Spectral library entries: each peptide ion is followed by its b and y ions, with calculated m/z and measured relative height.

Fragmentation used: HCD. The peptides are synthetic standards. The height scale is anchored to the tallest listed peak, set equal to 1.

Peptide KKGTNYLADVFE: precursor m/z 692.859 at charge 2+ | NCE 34
295.129 1.000 (y2+)
496.264 0.530 (b9++)
1090.589 0.360 (b10+)
148.060 0.330 (y1+)
991.521 0.310 (b9+)
692.373 0.110 (b6+)
545.798 0.100 (b10++)
805.457 0.090 (b7+)
876.494 0.090 (b8+)
257.197 0.060 (b2+)
403.232 0.050 (b7++)
529.309 0.040 (b5+)
438.751 0.030 (b8++)
619.332 0.030 (b11++)
1237.658 0.030 (b11+)
346.690 0.020 (b6++)
394.197 0.020 (y3+)
415.266 0.020 (b4+)

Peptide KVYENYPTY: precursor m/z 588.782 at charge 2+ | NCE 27
797.383 1.000 (b6+)
380.182 0.700 (y3+)
182.081 0.550 (y1+)
995.483 0.380 (b8+)
283.129 0.250 (y2+)
634.320 0.200 (b5+)
543.245 0.110 (y4+)
391.234 0.080 (b3+)
498.245 0.070 (b8++)
520.277 0.070 (b4+)
228.171 0.060 (b2+)
894.436 0.050 (b7+)
399.195 0.020 (b6++)
447.721 0.010 (b7++)

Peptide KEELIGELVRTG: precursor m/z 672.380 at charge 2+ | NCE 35
731.405 1.000 (y7+)
844.489 0.640 (y8+)
1086.615 0.460 (y10+)
1215.658 0.370 (y11+)
957.573 0.320 (y9+)
545.341 0.180 (y5+)
258.145 0.130 (b2+)
387.187 0.120 (b3+)
500.271 0.120 (b4+)
674.383 0.090 (y6+)
333.188 0.080 (y3+)
432.257 0.060 (y4+)
613.356 0.060 (b5+)
799.420 0.020 (b7+)
912.504 0.020 (b8+)
177.087 0.010 (y2+)
584.340 0.010 (b10++)
1011.572 0.010 (b9+)

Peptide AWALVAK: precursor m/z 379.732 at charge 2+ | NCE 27
501.340 1.000 (y5+)
258.124 0.330 (b2+)
218.150 0.260 (y2+)
317.218 0.160 (y3+)
430.302 0.140 (y4+)
687.419 0.140 (y6+)
147.113 0.070 (y1+)
329.161 0.040 (b3+)
344.213 0.030 (y6++)

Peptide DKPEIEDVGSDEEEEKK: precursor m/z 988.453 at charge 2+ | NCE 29
866.892 1.000 (y15++)
1050.459 0.259 (y9+)
930.939 0.190 (y16++)
1149.527 0.138 (y10+)
1393.597 0.138 (y12+)
1264.554 0.121 (y11+)
827.378 0.086 (b7+)
275.208 0.069 (y2+)
791.378 0.069 (y6+)
926.447 0.069 (b8+)
1506.681 0.069 (y13+)
1732.776 0.069 (y15+)
244.129 0.052 (b2+)
470.225 0.052 (b4+)
583.309 0.052 (b5+)
712.351 0.052 (b6+)
993.437 0.052 (y8+)
147.113 0.034 (y1+)
404.250 0.034 (y3+)
533.293 0.034 (y4+)
662.336 0.034 (y5+)
753.844 0.034 (y13++)
906.405 0.034 (y7+)
1185.527 0.034 (b11+)
1701.697 0.034 (b15+)
915.400 0.017 (b16++)

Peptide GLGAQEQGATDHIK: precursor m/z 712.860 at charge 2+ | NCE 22
627.807 1.000 (y12++)
741.389 0.500 (y7+)
998.490 0.500 (y9+)
684.331 0.250 (b7+)
869.448 0.250 (y8+)

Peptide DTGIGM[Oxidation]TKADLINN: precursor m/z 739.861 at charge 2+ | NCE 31
247.104 1.000 (y2+)
1119.535 0.430 (b11+)
133.061 0.420 (y1+)
1092.535 0.410 (y10+)
1006.451 0.340 (b10+)
274.103 0.310 (b3+)
1232.619 0.280 (b12+)
387.187 0.140 (b4+)
217.082 0.130 (b2+)
891.424 0.110 (b9+)
560.271 0.090 (b11++)
591.244 0.090 (b6+)
692.292 0.080 (b7+)
360.188 0.070 (y3+)
503.729 0.070 (b10++)
1035.514 0.070 (y9+)
444.209 0.060 (b5+)
787.431 0.060 (y7+)
888.479 0.060 (y8+)
820.387 0.040 (b8+)

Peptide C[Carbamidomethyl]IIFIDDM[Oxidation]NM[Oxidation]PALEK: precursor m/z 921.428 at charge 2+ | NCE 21
1195.497 1.000 (y10+)
387.206 0.840 (b3+)
557.329 0.830 (y5+)
274.122 0.780 (b2+)
534.274 0.610 (b4+)
1455.649 0.550 (y12+)
647.359 0.510 (b5+)
1308.581 0.490 (y11+)
784.870 0.420 (y13++)
276.155 0.370 (y2+)
1285.526 0.270 (b10+)
1080.470 0.240 (y9+)
728.328 0.190 (y12++)
389.239 0.180 (y3+)
147.113 0.170 (y1+)
965.443 0.170 (y8+)
704.365 0.130 (y6+)
818.408 0.080 (y7+)
1568.734 0.080 (y13+)
762.385 0.070 (b6+)

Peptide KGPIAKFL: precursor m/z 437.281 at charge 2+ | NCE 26
595.393 1.000 (b6+)
371.734 0.793 (b7++)
745.461 0.747 (y7+)
279.170 0.701 (y2+)
344.723 0.563 (y6++)
467.298 0.494 (b5+)
688.439 0.391 (y6+)
478.302 0.276 (y4+)
132.102 0.253 (y1+)
407.265 0.195 (y3+)
742.461 0.195 (b7+)
186.124 0.161 (b2+)
396.261 0.115 (b4+)
591.386 0.069 (y5+)
373.234 0.034 (y7++)
298.200 0.023 (b6++)
283.176 0.011 (b3+)

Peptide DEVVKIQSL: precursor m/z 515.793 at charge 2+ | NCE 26
245.077 1.000 (b2+)
687.440 0.750 (y6+)
786.508 0.580 (y7+)
588.372 0.360 (y5+)
344.145 0.300 (b3+)
219.134 0.250 (y2+)
812.451 0.160 (b7+)
132.102 0.120 (y1+)
899.483 0.090 (b8+)
443.214 0.070 (b4+)
393.758 0.060 (y7++)
684.393 0.060 (b6+)
347.193 0.040 (y3+)
460.277 0.040 (y4+)